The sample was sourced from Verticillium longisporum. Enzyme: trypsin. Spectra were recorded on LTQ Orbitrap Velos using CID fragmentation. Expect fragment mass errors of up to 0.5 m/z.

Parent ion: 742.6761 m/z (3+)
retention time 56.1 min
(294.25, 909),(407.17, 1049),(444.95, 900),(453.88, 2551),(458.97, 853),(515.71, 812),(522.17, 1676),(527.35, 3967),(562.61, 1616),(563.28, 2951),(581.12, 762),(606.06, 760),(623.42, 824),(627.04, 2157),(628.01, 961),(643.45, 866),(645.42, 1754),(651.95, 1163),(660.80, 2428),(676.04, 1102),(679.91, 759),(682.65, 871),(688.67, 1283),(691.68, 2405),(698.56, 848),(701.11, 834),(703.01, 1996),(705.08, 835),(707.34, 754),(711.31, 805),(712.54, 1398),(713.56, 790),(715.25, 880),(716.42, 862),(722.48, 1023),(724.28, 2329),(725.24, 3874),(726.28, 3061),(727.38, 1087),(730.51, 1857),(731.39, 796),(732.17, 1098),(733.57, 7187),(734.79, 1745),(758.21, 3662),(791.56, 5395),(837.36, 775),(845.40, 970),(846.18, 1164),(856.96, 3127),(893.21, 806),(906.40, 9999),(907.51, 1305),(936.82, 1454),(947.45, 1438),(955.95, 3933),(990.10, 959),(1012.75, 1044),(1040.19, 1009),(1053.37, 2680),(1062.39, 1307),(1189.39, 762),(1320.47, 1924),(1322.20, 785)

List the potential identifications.
SDLPTMLSQEAM(+15.99)PWTDIM(+15.99)K, 0.99

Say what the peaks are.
[(407.17, "y3+"), (453.88, "y7++"), (522.17, "y4+"), (527.35, "y8++"), (562.61, "y9++"), (606.06, "y5-NH3+"), (651.95, "b12-H2O++"), (660.80, "b12++"), (758.21, "b7+"), (791.56, "y13++"), (845.40, "b8+"), (856.96, "y14++"), (906.40, "y7+"), (955.95, "y16++"), (1053.37, "y8+"), (1320.47, "b12+")]

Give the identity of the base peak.
The peak at m/z 906.40 belongs to y7+, i.e. the last 7 residues (PWTDIMK), charge 1+.

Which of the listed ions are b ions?
b7, b8 and b12.

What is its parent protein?
Uncharacterized protein (BN1723_000316, A0A0G4LEN0), residues 195 to 213 (other genes whose proteins hold it: 2).